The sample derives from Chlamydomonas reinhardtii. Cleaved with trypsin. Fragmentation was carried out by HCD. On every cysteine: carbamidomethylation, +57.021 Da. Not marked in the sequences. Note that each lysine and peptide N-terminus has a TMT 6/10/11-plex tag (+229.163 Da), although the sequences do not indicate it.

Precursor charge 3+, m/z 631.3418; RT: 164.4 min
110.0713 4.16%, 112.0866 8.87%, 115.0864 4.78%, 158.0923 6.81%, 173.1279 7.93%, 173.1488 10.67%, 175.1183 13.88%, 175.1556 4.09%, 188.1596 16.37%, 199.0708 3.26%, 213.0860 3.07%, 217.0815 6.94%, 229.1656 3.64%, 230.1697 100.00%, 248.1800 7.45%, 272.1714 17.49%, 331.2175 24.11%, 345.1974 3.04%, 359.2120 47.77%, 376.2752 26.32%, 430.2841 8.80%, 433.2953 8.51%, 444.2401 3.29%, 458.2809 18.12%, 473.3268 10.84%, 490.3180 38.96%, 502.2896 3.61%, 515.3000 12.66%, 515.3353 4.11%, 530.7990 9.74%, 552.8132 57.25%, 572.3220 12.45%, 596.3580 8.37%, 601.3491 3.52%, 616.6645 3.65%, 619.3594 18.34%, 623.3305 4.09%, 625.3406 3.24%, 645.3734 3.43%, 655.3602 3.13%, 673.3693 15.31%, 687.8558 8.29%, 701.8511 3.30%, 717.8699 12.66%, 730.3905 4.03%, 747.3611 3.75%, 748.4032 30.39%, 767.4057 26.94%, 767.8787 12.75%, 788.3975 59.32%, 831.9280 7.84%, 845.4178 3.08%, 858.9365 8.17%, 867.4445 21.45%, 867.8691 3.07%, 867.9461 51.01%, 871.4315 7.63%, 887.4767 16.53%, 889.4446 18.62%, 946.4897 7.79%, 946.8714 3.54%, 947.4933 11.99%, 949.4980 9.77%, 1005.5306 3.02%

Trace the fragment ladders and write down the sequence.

The precursor ion (m/z 631.3418, charge 3+) has a neutral mass of 1891.004 Da.

Reading from the C-terminal end, the y series starts at water plus a proton (19.018):
y1 376.2752: +357.2574 = K(+229.16)
y2 433.2953: +57.0201 = G
y3 490.3180: +57.0227 = G
y4 619.3594: +129.0414 = E
y5 748.4032: +129.0438 = E
End of the y ladder to MH+: 1143.61 = an unread stretch

Reading the b ions from the N-terminus, with a proton (1.007) as the start:
b1 359.2120: +358.2047 = E with the terminal +229.16
b2 458.2809: +99.0689 = V
b3 515.3000: +57.0191 = G
b4 572.3220: +57.0220 = G
b5 673.3693: +101.0473 = T
b6 788.3975: +115.0282 = D
b7 889.4446: +101.0471 = T

Across the two ladders, b 889.4446 to the complement of y 748.4032: 255.17 = a gap consistent with R + V

The steps fix EVGGTDT{255.17}EEGGK, where a mass stands for residues that they leave open.

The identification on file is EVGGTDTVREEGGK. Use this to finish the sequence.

255.17 Da is VR, whose residues add up to 255.170.
Peptide mass: 1891.005 Da (calculated).

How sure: almost certain, 99%
Marked peaks:
cleaved tag 230.17
b_6 788.40
y_8++ 552.81
b_1 359.21
y_3 490.32
y_5 748.40
y_13++ 767.41
y_1 376.28
a_1 331.22
b_7 889.44
y_4 619.36
b_2 458.28
y_6-NH3 887.48
b_5 673.37
b_3 515.30
y_12++ 717.87
b_4 572.32
imm(R-NH3) 112.09
a_2 430.28
y_2 433.30
b_7-H2O 871.43
int. TD 217.08
y_5-H2O 730.39
y_7++ 502.29
y_4-H2O 601.35
a_5 645.37
b_11++ 701.85
y_6-NH3++ 444.24
int. TD-H2O 199.07
precursor-H2O+++ 625.34
b_5-H2O 655.36